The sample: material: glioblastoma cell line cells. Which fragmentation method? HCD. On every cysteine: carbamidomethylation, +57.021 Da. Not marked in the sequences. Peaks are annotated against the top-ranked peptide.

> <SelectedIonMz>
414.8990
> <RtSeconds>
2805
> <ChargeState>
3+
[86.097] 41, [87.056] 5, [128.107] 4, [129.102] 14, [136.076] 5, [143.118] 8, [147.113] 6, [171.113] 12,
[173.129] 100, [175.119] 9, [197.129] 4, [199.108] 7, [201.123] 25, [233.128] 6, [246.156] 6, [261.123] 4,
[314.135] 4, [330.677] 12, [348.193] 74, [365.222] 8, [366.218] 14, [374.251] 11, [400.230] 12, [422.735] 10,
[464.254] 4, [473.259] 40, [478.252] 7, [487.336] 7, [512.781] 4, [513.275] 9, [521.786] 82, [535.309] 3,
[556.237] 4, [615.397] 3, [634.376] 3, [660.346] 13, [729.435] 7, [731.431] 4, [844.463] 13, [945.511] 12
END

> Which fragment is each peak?
175.12: y1
246.16: y2
374.25: y3
487.34: y4
615.40: y5
729.44: y6
365.22: y6^2+
844.46: y7
422.74: y7^2+
945.51: y8
473.26: y8^2+
521.79: y9^2+
348.19: y9^3+
201.12: b2
464.25: y8-18^2+
512.78: y9-18^2+
513.28: y9-17^2+
173.13: a2
171.11: PT-28 internal
199.11: PT internal
314.14: PTD internal
556.24: PTDNQ internal
86.10: Imm-L/I
87.06: Imm-N

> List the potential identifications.
1. SIPTDNQIKAR | high, 99%